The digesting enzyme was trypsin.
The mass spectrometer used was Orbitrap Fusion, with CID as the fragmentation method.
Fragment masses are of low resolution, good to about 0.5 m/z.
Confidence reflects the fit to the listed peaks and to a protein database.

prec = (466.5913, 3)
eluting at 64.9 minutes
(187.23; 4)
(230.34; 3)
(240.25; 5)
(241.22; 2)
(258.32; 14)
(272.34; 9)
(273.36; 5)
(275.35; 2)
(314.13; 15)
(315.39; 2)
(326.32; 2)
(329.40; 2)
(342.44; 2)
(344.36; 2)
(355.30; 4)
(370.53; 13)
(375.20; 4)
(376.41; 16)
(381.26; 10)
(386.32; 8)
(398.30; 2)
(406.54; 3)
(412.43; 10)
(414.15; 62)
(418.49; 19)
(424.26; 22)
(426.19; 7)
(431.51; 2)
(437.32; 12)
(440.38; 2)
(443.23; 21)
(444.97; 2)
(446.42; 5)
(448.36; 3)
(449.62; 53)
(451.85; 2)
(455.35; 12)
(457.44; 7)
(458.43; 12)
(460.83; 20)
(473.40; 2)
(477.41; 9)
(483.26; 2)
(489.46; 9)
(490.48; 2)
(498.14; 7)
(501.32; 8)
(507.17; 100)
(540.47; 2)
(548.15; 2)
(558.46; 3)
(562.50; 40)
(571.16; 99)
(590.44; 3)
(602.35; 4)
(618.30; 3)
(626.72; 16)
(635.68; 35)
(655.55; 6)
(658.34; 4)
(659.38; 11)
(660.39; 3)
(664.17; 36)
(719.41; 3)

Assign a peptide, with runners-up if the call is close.
(ac)-TNQESAVHLK(tmt), probable

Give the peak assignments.
507.17 is y7(2+), 571.16 is y8(2+), 460.83 is precursor-H2O(3+), 626.72 is y3, 376.41 is y1, 314.13 is y3(2+), 258.32 is b2, 455.35 is b8(2+), 381.26 is y8(3+), 489.46 is y2, 386.32 is b3, 240.25 is b2-H2O, 602.35 is b5, 230.34 is a2, 490.48 is y2 M+1

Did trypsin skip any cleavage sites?
No missed sites.

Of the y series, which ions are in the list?
y1, y2, y3, y7 and y8.

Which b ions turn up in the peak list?
b2, b3, b5 and b8.